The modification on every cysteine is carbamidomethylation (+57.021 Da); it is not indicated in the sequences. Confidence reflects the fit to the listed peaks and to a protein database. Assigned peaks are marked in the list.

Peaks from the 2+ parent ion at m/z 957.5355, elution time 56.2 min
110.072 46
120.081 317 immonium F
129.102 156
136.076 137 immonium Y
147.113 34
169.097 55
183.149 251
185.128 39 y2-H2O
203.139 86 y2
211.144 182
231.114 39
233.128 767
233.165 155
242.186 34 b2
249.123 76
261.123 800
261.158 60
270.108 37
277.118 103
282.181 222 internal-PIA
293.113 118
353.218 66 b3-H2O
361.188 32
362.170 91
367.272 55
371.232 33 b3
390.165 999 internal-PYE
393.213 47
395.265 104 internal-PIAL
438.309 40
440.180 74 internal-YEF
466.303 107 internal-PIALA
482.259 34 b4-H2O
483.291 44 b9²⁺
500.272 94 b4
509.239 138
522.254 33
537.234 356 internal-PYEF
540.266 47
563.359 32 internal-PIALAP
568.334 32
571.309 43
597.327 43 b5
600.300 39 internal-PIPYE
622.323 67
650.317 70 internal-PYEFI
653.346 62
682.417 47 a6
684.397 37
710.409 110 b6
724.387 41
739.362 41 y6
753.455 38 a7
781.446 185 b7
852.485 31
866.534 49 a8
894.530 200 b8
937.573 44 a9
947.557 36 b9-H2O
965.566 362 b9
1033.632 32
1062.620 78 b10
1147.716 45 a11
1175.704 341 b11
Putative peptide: KLEEPIALAPIPYEFIA
Assignment confidence: 0.99
PTMs: none; Error: +0.8 ppm; Explained intensity: 55%; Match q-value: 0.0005; Protein: Large ribosomal subunit protein eL21 (RpL21, Q9V9M7); Residues the ladder does not order: K1-L2, P12-F15, I16-A17

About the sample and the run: Species of origin: Drosophila melanogaster. The sample: extract: affinity pull-down. Cleavage enzyme: trypsin. MS instrument: Q Exactive | fragmentation: HCD.